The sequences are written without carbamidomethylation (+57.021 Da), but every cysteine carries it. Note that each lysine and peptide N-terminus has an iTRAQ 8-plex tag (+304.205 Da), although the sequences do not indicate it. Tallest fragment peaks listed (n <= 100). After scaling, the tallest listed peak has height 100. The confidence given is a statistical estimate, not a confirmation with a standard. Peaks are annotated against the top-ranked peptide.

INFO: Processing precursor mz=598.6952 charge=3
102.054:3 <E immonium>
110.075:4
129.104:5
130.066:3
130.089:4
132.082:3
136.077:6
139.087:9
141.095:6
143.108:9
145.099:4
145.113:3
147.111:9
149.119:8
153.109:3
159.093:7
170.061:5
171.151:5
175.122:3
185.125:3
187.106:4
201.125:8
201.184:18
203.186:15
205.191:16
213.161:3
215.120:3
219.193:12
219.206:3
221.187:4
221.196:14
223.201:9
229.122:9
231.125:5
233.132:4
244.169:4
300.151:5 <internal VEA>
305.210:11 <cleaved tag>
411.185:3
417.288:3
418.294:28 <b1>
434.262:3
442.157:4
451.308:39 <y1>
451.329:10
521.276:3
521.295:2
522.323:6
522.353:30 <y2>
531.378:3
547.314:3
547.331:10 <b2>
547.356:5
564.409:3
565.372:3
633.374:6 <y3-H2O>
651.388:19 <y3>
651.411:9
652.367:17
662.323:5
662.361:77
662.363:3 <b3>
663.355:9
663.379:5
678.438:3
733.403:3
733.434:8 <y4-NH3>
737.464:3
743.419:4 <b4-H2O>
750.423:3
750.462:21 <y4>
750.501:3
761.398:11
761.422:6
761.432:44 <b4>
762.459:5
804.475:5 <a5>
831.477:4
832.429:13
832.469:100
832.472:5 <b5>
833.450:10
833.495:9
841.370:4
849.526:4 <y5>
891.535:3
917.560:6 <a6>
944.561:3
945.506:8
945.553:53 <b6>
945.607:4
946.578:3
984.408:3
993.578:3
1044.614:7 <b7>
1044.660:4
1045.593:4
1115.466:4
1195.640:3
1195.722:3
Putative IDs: {"LEDVALVVEAK": "very strong"}
Theoretical neutral mass: 1793.0760 Da
Error: -6.8 ppm
Intensity explained: 33%
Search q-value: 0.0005
Organism: Felis catus

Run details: The sample was obtained from Felis catus. Sample conditions: time: 7 days post-infection. The protein sample was treated with trypsin for digestion. MS used: TripleTOF 5600.